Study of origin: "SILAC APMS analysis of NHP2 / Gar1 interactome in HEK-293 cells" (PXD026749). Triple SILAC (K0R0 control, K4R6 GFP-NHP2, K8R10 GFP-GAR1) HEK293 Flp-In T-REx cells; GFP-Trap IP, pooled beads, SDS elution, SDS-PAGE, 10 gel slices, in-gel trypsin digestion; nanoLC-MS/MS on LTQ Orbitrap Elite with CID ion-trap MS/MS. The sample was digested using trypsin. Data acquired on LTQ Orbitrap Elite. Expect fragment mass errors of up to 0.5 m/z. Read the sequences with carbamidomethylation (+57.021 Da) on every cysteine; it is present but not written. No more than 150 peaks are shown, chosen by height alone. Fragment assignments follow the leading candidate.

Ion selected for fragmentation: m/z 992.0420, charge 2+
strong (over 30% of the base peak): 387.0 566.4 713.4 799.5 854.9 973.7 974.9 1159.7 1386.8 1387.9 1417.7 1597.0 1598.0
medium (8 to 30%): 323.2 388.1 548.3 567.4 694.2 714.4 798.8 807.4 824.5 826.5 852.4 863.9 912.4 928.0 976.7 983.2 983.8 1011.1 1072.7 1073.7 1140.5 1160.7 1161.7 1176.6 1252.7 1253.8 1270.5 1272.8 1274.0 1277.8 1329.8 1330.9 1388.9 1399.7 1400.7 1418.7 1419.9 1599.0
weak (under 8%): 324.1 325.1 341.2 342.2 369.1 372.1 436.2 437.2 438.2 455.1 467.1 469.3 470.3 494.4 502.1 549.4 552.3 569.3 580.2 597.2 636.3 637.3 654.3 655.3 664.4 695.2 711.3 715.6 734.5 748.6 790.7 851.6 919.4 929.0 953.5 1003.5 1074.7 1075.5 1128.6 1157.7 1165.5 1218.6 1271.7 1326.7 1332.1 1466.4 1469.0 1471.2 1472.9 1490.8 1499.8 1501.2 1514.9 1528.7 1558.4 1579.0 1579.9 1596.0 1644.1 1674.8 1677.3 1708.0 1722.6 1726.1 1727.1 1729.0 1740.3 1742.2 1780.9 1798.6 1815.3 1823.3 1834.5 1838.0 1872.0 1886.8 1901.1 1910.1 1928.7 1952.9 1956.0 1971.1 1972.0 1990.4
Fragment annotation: 369.1 is b3-H2O | 372.1 is y3 | 387.0 is b3 | 388.1 is b3 isotope | 467.1 is b4-NH3 | 469.3 is y4 | 548.3 is y5-H2O | 566.4 is y5 | 567.4 is y5 isotope | 569.3 is a5 | 597.2 is b5 | 636.3 is b6-H2O | 654.3 is b6 | 655.3 is b6 isotope | 694.2 is y13++ | 711.3 is b7 | 713.4 is y6 | 714.4 is y6 isotope | 799.5 is y15++ | 807.4 is b8-NH3 | 824.5 is b8 | 826.5 is y7 | 863.9 is y16++ | 973.7 is y8 | 983.2 is precursor-H2O++ | 983.8 is precursor-NH3++ | 1072.7 is y9 | 1073.7 is y9 isotope | 1157.7 is b11 | 1159.7 is y10 | 1160.7 is y10 isotope | 1252.7 is b12-H2O | 1270.5 is b12 | 1272.8 is y11 | 1329.8 is y12 | 1330.9 is y12 isotope | 1386.8 is y13 | 1387.9 is y13 isotope | 1399.7 is b13-H2O | 1400.7 is b13-H2O isotope | 1417.7 is b13 | 1418.7 is b13 isotope | 1499.8 is y14 | 1514.9 is b14 | 1579.0 is y15-H2O | 1579.9 is y15-NH3 | 1597.0 is y15 | 1598.0 is y15 isotope | 1708.0 is y16-H2O | 1726.1 is y16
Candidate: CPEPLGGLSVFIFPPKPK (secure)
Chemical formula: C95H147N21O23S; Mass error: -0.2 ppm; Explained intensity: 65%; Backbone bonds with an ion: 14 of 17; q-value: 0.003; Precursor neutral mass: 1982.069 Da; Residues whose order the peaks leave open: C1-P2, K16-K18